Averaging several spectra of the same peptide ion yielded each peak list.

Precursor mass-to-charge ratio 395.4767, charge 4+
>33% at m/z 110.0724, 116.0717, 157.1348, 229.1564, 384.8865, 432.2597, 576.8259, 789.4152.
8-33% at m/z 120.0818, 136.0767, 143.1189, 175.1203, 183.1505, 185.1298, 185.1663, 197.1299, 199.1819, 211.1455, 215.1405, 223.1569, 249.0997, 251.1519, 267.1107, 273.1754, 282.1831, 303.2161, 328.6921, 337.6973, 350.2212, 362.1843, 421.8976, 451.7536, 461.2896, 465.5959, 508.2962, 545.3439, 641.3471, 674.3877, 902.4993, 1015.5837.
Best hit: ALLEHLIDELEKR (confidence 99%)
Elemental formula: C70H119N19O22
Calculated monoisotopic mass: 1577.8777 Da
Protein match: [Ribosomal protein bS18]-alanine N-acetyltransferase (rimI, P0A944)
Protein positions: 83-95
Organism: Escherichia coli
Peak assignments: 110.0724 -> Imm-H; 157.1348 -> a2; 175.1203 -> y1; 185.1298 -> b2; 223.1569 -> HL-CO internal; 249.0997 -> EH-H2O internal; 251.1519 -> HL internal; 267.1107 -> EH internal; 273.1754 -> y4 2+; 303.2161 -> y2; 328.6921 -> y5-H2O 2+; 337.6973 -> y5 2+; 384.8865 -> y9 3+; 432.2597 -> y3; 451.7536 -> y7 2+; 465.5959 -> y11 3+; 508.2962 -> y8 2+; 545.3439 -> y4; 576.8259 -> y9 2+; 641.3471 -> y10 2+; 674.3877 -> y5; 789.4152 -> y6; 902.4993 -> y7; 1015.5837 -> y8

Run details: Sample from Escherichia coli. Dissociation method: HCD.